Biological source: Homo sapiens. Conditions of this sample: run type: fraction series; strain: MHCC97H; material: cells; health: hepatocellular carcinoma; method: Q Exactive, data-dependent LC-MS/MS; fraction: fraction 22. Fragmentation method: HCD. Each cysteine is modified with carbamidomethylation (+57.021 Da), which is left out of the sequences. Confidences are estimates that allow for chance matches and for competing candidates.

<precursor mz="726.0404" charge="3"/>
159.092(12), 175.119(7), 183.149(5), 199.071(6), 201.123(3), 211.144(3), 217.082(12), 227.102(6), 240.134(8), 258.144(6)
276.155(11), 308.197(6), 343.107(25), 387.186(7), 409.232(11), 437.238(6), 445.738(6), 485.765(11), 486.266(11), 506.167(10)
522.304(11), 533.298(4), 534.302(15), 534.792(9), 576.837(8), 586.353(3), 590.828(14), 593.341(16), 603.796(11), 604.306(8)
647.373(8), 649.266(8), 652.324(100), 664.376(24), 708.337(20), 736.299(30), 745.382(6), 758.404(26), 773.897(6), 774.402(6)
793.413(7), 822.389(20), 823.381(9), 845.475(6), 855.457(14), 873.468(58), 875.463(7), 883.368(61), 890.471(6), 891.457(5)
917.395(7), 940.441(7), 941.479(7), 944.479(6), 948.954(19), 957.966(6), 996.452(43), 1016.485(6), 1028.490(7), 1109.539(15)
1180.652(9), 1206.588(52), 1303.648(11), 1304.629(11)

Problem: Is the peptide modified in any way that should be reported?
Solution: Negative.

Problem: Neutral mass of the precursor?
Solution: That works out to 2175.099 Da: (m/z − 1.00728) × 3.

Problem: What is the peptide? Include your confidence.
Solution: KKETVSEAPPLLFSDEEEK
How sure: 0.99

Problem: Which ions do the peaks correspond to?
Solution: {"183.149": "int(PL-CO)", "199.071": "int(SE-H2O)", "201.123": "int(TV)", "211.144": "int(PL)", "217.082": "int(SE)", "258.144": "y2-H2O", "276.155": "y2", "308.197": "int(PPL)", "387.186": "y3-H2O", "437.238": "b8^2", "485.765": "b9^2", "486.266": "b9^2+i", "586.353": "b5", "590.828": "b11^2", "603.796": "y10^2", "647.373": "b12^2", "649.266": "y5", "652.324": "y11^2", "736.299": "y6", "845.475": "a8", "855.457": "b8-H2O", "873.468": "b8", "883.368": "y7", "996.452": "y8", "1109.539": "y9", "1180.652": "b11", "1206.588": "y10", "1303.648": "y11"}

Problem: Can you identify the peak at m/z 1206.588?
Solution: The peak at m/z 1206.588 belongs to y10, i.e. the last 10 residues (PLLFSDEEEK), charge 1+.